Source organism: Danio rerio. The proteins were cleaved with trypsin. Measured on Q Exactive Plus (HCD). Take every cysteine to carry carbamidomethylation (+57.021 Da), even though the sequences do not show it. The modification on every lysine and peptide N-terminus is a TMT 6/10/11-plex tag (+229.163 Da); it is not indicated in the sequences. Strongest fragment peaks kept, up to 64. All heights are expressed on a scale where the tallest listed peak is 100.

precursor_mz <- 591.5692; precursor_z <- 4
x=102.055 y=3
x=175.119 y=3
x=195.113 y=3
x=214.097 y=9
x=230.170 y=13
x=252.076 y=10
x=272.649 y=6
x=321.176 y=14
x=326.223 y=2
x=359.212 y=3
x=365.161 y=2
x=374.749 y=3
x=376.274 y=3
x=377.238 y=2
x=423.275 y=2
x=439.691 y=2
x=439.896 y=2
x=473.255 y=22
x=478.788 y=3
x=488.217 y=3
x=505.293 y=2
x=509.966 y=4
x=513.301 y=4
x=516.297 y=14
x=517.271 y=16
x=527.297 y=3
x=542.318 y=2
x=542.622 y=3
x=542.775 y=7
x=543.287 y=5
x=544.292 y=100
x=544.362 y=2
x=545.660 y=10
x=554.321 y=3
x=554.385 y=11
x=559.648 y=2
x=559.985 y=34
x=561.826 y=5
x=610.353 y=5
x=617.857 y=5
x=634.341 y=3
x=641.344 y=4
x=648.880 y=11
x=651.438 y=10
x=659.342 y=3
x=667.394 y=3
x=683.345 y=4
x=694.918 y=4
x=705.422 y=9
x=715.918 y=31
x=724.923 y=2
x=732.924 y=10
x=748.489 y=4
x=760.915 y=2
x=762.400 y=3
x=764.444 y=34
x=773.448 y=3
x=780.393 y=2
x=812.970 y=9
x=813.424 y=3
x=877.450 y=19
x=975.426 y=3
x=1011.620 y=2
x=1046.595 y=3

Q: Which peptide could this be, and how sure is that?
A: ENAPPPPVKPPPS[Phospho]PASSR, probability 98%

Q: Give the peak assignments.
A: immonium E at 102.055, y1 at 175.119, PP internal at 195.113, intact tag at 230.170, b1 at 359.212, y8^2+ at 439.691, b2 at 473.255, y9^2+ at 488.217, a3 at 516.297, y5 at 517.271, y13^3+ at 542.622, b3 at 544.292, PVK internal at 554.385, y10-H3PO4^2+ at 617.857, b4 at 641.344, PPVK internal at 651.438, y11-H3PO4^2+ at 667.394, y7-H3PO4 at 683.345, b9^2+ at 694.918, y12-H3PO4^2+ at 715.918, PPPVK internal at 748.489, y13-H3PO4^2+ at 764.444, y8-H3PO4 at 780.393, y14-H3PO4^2+ at 812.970, y9-H3PO4 at 877.450, y9 at 975.426